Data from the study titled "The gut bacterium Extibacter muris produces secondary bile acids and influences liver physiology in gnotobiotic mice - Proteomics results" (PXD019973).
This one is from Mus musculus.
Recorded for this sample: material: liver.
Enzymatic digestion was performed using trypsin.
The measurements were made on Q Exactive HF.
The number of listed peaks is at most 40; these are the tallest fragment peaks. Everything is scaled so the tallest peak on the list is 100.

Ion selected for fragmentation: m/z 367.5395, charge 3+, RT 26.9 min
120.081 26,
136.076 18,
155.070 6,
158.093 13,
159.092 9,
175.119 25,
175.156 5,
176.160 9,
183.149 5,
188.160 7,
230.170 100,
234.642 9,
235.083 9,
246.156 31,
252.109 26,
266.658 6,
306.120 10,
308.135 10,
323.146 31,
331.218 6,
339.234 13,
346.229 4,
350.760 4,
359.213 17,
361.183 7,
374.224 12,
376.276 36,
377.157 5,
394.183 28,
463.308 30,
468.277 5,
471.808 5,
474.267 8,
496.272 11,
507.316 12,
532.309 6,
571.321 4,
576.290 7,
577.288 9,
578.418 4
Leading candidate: NHAAPFSK[+229.1629]
Probability: 99%
Mods: a TMT 6/10/11-plex tag on K8; Intensity explained: 51%; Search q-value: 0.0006; Observed mass: 1099.597 Da
What each peak is:
120.081,F immonium
230.170,whole tag
235.083,b2-NH3
252.109,b2
306.120,b3-NH3
323.146,b3
376.276,y1
377.157,b4-NH3
394.183,b4
463.308,y2